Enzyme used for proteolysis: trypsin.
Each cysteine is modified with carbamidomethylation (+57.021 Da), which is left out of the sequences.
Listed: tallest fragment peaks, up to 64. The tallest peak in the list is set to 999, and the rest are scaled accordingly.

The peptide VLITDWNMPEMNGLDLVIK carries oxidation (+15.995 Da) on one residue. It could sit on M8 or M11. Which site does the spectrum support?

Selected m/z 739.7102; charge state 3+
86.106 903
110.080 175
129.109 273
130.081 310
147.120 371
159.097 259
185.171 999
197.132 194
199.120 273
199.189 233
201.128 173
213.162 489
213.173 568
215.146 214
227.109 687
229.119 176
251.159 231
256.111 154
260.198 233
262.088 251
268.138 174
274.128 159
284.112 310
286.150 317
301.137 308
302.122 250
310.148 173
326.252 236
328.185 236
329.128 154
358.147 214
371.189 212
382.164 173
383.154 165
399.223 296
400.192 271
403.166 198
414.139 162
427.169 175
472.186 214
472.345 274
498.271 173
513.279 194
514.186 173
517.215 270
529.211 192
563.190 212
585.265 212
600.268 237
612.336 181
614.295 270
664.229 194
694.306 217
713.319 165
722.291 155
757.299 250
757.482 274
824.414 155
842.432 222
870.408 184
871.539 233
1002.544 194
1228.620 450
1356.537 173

Modification site M8, peptide VLITDWNM[+15.9949]PEMNGLDLVIK. Putting the modification on M8 matches y9+ at 1002.544 and y11+ at 1228.620; putting it on M11 does not.

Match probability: 0.95
Annotated peaks: [(185.171, "a2+"), (213.162, "b2+"), (260.198, "y2+"), (326.252, "b3+"), (328.185, "int(DLV)"), (358.147, "int(PEM)"), (399.223, "int(GLDL)"), (403.166, "int(TDW)"), (472.186, "int(PEMN)"), (472.345, "y4+"), (529.211, "int(PEMNG)"), (563.190, "int(DWNM[+15.9949])"), (757.482, "y7+"), (824.414, "b7-H2O+"), (842.432, "b7+"), (871.539, "y8+"), (1002.544, "y9+"), (1228.620, "y11+")]